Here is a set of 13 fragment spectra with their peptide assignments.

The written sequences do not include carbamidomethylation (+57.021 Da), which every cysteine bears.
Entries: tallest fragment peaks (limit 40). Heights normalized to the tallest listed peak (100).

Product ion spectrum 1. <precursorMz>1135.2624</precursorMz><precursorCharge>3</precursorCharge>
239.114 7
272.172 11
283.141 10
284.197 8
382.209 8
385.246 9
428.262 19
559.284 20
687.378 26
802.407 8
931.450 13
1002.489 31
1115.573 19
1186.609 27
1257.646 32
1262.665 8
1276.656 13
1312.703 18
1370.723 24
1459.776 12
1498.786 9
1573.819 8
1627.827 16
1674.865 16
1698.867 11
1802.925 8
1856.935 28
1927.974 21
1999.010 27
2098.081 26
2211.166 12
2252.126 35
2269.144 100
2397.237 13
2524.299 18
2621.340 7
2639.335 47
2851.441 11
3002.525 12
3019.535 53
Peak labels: 283.141 internal PAN | 284.197 b3 | 382.209 internal PANV | 385.246 b4 | 559.284 y5 | 687.378 y6 | 802.407 y7 | 931.450 y8 | 1002.489 y9 | 1115.573 y10 | 1186.609 y11 | 1257.646 y12 | 1262.665 y26^2+ | 1370.723 y13 | 1498.786 y14 | 1627.827 y15 | 1698.867 y16 | 1856.935 y18 | 1927.974 y19 | 1999.010 y20 | 2098.081 y21 | 2211.166 y22 | 2524.299 y26 | 2621.340 y27-NH3 | 2851.441 y29 | 3002.525 y31-NH3 | 3019.535 y31
Top hit: LGLTPANVNGAGQIVAAGTAEQLAALAEDKPEGTR (99%)
Bond coverage: 21 of 34

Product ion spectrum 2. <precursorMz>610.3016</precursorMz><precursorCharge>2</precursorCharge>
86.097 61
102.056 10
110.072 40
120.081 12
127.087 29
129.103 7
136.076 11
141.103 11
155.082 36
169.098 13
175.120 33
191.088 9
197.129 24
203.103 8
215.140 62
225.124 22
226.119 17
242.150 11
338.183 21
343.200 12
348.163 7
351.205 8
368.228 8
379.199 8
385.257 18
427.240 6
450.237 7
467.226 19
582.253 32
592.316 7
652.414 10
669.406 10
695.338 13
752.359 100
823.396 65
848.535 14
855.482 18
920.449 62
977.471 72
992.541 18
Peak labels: 86.097 immonium L/I | 102.056 a1 | 127.087 internal GP-CO | 136.076 immonium Y | 141.103 internal PA-CO | 155.082 internal GP | 169.098 internal PA | 175.120 y1 | 215.140 a2 | 225.124 b2-H2O | 226.119 internal GPA | 242.150 internal AGL | 338.183 y2 | 379.199 b4-H2O | 450.237 b5-H2O | 467.226 y3 | 582.253 y4 | 695.338 y5 | 752.359 y6 | 823.396 y7 | 920.449 y8 | 977.471 y9
Top hit: ELGPAGLDEYR (99%)
Bond coverage: 9 of 10

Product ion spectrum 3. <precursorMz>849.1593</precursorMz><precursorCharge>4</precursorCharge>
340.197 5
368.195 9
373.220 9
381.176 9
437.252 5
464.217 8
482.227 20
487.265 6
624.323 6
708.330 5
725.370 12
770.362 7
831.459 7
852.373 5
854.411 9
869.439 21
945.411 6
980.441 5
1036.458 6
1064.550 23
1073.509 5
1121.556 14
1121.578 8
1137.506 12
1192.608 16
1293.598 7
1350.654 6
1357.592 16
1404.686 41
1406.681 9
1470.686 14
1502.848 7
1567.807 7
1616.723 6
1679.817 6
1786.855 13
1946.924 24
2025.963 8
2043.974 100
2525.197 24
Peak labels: 368.195 internal PGGGV | 373.220 y3 | 381.176 internal PPGE | 482.227 internal PPGET | 487.265 y4 | 624.323 y5 | 725.370 y6 | 770.362 b9 | 854.411 y7 | 869.439 b10 | 1064.550 y9 | 1121.578 y10 | 1192.608 y11 | 1350.654 b15 | 1404.686 y13 | 1946.924 y19 | 2025.963 y20-H2O | 2043.974 y20 | 2525.197 y25
Top hit: TTGLEPGGGVPPGETPPAEGSTPDAGPLETHNPTR (90%)
Bond coverage: 13 of 34

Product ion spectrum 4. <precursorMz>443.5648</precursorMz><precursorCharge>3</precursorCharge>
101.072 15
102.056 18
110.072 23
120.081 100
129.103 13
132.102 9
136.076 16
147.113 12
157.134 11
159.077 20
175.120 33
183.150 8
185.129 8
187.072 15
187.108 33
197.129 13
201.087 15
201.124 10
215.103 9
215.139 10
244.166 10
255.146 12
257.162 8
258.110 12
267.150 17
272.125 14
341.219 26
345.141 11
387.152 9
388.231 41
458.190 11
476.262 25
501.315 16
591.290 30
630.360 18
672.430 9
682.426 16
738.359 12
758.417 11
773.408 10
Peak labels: 101.072 immonium Q | 102.056 immonium E | 159.077 a2 | 175.120 y1 | 187.072 b2 | 257.162 y2-NH3 | 258.110 b3 | 272.125 internal AAE | 387.152 b4 | 388.231 y4 | 458.190 b5 | 501.315 y5 | 630.360 y6 | 758.417 y7
Top hit: DAAEAIQELGGVR (99%)
Bond coverage: 9 of 12

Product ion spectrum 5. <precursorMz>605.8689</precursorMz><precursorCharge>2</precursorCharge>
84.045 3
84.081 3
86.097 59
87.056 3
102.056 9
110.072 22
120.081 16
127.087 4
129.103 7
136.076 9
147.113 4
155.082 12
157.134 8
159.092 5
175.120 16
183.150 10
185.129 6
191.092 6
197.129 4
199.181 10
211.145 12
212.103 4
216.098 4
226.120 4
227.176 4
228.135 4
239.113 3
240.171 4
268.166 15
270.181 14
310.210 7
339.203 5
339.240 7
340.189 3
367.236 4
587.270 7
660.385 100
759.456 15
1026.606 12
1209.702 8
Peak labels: 84.045 immonium Q-NH3 | 86.097 immonium L/I | 120.081 immonium F | 127.087 internal GP-CO | 155.082 internal GP | 157.134 a2 | 175.120 y1 | 183.150 internal PL-CO | 185.129 b2 | 197.129 internal VP | 211.145 internal PL | 226.120 internal AGP | 268.166 internal GPL | 339.203 b4 | 367.236 internal GPLV | 660.385 y5 | 759.456 y6 | 1026.606 y9
Top hit: LAGPLVPLFQR (99%)
Bond coverage: 5 of 10

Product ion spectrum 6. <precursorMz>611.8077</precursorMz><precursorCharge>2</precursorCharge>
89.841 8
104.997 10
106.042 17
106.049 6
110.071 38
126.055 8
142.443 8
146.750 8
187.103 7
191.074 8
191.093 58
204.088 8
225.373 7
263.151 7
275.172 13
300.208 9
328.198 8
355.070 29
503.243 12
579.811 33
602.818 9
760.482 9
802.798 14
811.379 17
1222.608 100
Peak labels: 110.071 immonium H | 275.172 y3 | 503.243 b11^2+ | 579.811 p-CH4SO^2+ | 811.379 b9 | 1222.608 p
Top hit: RPM[Oxidation]GGAPGAHGAK (85%) or something unlisted (15%)
Bond coverage: 3 of 12

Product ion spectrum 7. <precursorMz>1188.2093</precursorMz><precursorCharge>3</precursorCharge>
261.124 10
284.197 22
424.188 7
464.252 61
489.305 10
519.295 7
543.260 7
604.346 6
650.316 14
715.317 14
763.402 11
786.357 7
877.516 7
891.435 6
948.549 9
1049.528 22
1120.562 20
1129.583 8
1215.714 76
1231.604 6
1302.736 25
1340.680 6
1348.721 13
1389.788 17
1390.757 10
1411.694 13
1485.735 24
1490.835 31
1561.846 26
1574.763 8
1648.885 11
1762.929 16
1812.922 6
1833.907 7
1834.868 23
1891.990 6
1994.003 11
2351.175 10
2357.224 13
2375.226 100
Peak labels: 424.188 internal PYY | 464.252 y4 | 650.316 y6 | 763.402 y7 | 1049.528 y10 | 1120.562 y11 | 1231.604 y12-NH3 | 1411.694 y13 | 1574.763 y14 | 1834.868 y16
Top hit: IGGFNSYTDQGLETNMPYYYQAGTQLGEPGYK (90%)
Bond coverage: 8 of 31

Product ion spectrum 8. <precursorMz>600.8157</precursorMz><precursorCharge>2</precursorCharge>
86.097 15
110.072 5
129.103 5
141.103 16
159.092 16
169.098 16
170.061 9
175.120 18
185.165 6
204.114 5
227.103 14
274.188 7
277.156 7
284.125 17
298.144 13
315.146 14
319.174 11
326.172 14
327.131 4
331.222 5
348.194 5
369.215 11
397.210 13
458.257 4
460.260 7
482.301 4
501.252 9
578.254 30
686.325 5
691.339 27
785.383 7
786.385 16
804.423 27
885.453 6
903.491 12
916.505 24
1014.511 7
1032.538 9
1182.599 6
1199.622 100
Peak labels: 86.097 immonium L/I | 141.103 a2 | 169.098 b2 | 175.120 y1 | 298.144 b3 | 319.174 y3 | 326.172 internal PEV | 369.215 a4 | 397.210 b4 | 578.254 y6 | 691.339 y7 | 804.423 y8 | 903.491 y9 | 1032.538 y10
Top hit: APEVLLGSDSGR (99%)
Bond coverage: 7 of 11

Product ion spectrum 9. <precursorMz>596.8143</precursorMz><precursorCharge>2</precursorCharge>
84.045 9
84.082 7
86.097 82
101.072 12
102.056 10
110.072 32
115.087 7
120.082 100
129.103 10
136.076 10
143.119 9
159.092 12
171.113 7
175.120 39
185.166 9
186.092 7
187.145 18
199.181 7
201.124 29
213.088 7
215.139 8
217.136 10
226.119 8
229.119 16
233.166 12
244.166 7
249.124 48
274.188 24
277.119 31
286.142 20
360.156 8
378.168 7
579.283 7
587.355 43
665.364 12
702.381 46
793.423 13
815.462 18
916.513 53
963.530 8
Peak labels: 84.045 immonium E-H2O | 86.097 immonium L/I | 102.056 immonium E | 120.082 immonium F | 143.119 internal GL-CO | 171.113 internal GL | 175.120 y1 | 187.145 internal TL-CO | 201.124 internal LD-CO | 215.139 internal TL | 229.119 internal LD | 249.124 a2 | 277.119 b2 | 286.142 internal LDG | 360.156 b3-H2O | 378.168 b3 | 587.355 y5 | 702.381 y6 | 815.462 y7 | 916.513 y8
Top hit: FETLDGLLER (99%)
Bond coverage: 5 of 9

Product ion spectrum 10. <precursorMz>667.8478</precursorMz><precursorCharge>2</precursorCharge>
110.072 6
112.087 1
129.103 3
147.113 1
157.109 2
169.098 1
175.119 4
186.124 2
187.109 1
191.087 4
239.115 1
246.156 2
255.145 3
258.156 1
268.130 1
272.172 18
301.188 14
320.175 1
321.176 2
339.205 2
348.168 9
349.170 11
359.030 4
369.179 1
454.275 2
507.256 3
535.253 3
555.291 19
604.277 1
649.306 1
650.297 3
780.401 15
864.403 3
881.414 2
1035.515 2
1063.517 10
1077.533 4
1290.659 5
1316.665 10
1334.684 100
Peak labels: 112.087 immonium R-NH3 | 157.109 y1-H2O | 175.119 y1 | 255.145 y2-NH3 | 258.156 b2 | 272.172 y2 | 454.275 b4 | 555.291 y5 | 780.401 b8 | 881.414 y9 | 1063.517 b11 | 1077.533 y11 | 1334.684 p
Top hit: RTPVPGGDGPEPR (90%)
Bond coverage: 5 of 12

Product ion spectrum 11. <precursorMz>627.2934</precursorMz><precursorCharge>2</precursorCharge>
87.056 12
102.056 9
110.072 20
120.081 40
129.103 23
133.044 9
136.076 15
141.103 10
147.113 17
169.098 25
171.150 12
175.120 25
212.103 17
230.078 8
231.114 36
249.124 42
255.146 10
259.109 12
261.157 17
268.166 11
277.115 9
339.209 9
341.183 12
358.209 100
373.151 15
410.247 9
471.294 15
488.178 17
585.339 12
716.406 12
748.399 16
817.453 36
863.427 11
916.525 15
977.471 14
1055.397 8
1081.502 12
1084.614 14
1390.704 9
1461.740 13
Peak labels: 87.056 immonium N | 102.056 a1 | 120.081 immonium F | 129.103 y1-H2O | 136.076 immonium Y | 147.113 y1 | 212.103 internal PN | 230.078 internal ND | 249.124 a2 | 259.109 b2-H2O | 261.157 y2 | 277.115 b2 | 341.183 y3-NH3 | 358.209 y3 | 373.151 b3-H2O | 471.294 y4 | 488.178 b4-H2O | 585.339 y5 | 748.399 y6 | 863.427 y7 | 977.471 y8
Top hit: EFNDYNLPNK (99%)
Bond coverage: 8 of 9

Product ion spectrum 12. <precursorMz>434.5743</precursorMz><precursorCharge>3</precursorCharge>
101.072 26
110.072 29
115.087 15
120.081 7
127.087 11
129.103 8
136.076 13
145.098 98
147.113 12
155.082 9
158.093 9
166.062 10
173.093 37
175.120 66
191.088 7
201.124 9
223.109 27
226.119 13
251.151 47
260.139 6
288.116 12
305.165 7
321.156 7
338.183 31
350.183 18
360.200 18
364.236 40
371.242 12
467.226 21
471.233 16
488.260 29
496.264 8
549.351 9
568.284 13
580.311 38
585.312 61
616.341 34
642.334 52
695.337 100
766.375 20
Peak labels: 101.072 immonium Q | 110.072 immonium H | 158.093 y1-NH3 | 175.120 y1 | 251.151 b2 | 360.200 y3 | 364.236 b3 | 471.233 y4-NH3 | 488.260 y4 | 568.284 y5-NH3 | 585.312 y5 | 642.334 y6
Top hit: IHIAPQGPQNAR (99%)
Bond coverage: 7 of 11

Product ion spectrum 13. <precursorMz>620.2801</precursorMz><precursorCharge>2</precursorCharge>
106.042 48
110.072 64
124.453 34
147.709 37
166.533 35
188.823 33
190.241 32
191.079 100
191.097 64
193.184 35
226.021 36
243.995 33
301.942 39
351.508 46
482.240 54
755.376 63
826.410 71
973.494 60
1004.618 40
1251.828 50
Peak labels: 110.072 immonium H | 482.240 y9^2+ | 755.376 y7 | 826.410 y8
Top hit: M[Oxidation]EHASEHAVGR (90%)
Bond coverage: 3 of 10

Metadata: The sample analysed here came from Streptomyces rimosus subsp. rimosus. The proteins underwent trypsin digestion. Spectrometer: Q Exactive HF. The peak lists were processed by MaxQuant, which moves fragments of known charge to their 1+ m/z.